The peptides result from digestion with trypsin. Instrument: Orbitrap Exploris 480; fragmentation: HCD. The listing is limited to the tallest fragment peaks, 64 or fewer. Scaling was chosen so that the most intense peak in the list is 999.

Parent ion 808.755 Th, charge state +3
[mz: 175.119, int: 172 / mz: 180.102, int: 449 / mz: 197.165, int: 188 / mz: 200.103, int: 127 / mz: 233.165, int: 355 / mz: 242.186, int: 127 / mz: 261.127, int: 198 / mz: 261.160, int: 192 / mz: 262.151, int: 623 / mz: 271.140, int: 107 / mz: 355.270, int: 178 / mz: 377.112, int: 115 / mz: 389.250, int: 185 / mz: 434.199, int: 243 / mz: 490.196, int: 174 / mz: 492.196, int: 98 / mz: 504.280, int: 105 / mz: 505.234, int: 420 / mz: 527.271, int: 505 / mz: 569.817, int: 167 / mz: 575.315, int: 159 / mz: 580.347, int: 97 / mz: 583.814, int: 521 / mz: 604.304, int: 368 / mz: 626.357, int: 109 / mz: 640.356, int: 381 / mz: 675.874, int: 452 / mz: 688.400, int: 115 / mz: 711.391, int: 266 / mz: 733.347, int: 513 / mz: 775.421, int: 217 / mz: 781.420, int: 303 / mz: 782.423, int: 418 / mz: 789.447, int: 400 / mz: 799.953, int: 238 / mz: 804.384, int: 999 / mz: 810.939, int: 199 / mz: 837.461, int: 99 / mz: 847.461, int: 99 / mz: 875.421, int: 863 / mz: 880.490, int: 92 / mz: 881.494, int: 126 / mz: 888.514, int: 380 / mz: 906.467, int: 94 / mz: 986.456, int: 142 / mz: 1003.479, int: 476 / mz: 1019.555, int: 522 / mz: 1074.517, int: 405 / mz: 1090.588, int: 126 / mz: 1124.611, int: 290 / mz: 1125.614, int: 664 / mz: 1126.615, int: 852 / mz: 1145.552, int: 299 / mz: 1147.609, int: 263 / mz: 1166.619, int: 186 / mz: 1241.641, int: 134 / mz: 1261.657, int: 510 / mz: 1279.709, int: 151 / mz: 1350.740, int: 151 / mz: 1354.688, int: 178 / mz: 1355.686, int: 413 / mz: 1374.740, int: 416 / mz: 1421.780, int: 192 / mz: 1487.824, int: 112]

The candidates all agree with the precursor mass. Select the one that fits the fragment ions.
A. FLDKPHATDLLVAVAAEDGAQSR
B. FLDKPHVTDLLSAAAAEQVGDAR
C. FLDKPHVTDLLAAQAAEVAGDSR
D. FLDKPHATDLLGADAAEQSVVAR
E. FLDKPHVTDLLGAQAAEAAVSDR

Candidate C, FLDKPHVTDLLAAQAAEVAGDSR. How many b and y ions match? 10 for A, 10 for B, 25 for C, 3 for D and 10 for E.

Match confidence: very strong, 99%
Explained peaks: 175.12 is y1, 200.10 is internal-AQ, 233.17 is a2, 261.16 is b2, 262.15 is y2, 271.14 is internal-AAQ, 434.20 is y4, 504.28 is b4, 505.23 is y5, 527.27 is b9^2, 583.81 is b10^2, 604.30 is y6, 640.36 is b11^2, 675.87 is b12^2, 711.39 is b13^2, 733.35 is y7, 775.42 is b14^2, 804.38 is y8, 810.94 is b15^2, 837.46 is b7, 875.42 is y9, 986.46 is y10-NH3, 1003.48 is y10, 1074.52 is y11, 1145.55 is y12, 1166.62 is b10, 1279.71 is b11, 1350.74 is b12, 1354.69 is y14-NH3, 1421.78 is b13
Likely also present: IM[+15.9949]NDPFVGSLTFTR, 2+, precursor 807.40. Ions: 261.13 is b2, 490.20 is b4, 781.42 is y7, 880.49 is y8, 1124.61 is y10